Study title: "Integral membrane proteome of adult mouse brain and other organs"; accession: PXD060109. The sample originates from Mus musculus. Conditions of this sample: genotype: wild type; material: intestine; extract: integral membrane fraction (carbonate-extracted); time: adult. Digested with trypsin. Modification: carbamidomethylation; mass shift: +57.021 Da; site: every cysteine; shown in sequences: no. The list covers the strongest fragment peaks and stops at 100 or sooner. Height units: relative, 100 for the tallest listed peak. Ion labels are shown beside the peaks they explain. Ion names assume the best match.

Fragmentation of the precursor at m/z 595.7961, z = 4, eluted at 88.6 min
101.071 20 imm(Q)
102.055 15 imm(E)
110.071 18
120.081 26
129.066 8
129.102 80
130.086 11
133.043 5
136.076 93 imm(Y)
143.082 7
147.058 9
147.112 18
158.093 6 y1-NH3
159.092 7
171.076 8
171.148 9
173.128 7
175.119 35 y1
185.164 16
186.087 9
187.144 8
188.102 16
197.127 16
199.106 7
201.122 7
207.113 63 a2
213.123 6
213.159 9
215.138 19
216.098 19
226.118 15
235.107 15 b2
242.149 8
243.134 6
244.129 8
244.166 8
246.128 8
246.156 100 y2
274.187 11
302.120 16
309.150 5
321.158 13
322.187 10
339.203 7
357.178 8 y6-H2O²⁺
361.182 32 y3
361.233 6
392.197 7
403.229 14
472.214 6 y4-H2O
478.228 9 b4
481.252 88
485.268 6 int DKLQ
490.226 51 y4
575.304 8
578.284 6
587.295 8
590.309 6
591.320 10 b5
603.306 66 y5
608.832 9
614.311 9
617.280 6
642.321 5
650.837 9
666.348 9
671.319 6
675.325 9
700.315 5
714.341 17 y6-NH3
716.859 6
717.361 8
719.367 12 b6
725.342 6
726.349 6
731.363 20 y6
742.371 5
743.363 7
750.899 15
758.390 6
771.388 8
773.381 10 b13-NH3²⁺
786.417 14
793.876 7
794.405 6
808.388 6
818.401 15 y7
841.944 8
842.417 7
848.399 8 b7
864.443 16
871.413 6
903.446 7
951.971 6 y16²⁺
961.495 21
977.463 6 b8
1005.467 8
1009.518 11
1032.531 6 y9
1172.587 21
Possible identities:
  AYDKLQEENKELTSQLEDAR (confidence 99%)
Mods: none; Calculated mass: 2379.1554 Da; Intensity explained: 42%; Cleavages seen: 14 of 19; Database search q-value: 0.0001; Precursor neutral mass: 2379.155 Da